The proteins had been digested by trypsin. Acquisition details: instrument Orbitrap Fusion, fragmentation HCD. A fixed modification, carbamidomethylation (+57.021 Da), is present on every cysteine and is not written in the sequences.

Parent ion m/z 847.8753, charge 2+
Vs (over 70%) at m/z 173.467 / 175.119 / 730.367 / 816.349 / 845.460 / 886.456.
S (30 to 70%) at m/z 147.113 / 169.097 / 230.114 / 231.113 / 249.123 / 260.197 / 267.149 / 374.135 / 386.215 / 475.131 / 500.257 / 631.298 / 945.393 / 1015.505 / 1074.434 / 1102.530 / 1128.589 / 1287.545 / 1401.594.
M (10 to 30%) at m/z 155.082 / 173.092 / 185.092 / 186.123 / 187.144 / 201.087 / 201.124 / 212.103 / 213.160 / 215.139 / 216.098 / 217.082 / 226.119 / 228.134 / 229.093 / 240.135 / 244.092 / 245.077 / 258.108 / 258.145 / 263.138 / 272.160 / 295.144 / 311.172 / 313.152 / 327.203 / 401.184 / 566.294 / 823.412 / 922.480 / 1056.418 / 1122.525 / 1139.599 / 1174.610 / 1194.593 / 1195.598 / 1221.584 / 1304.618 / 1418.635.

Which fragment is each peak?
y(1) at 175.119, a(2) at 249.123, b(3)-H2O at 374.135, y(3) at 386.215, y(4) at 500.257, y(5) at 631.298, y(6) at 730.367, y(8) at 886.456, y(9) at 1015.505, y(10) at 1102.530, y(13)-NH3 at 1401.594, y(13) at 1418.635

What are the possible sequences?
EFDSNSEGVVMNPNR (very strong)

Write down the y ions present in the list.
y1, y3, y4, y5, y6, y8, y9, y10 and y13.

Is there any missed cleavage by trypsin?
Zero.

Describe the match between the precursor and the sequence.
The theoretical m/z is 847.8756, which gives an error of -0.3 ppm.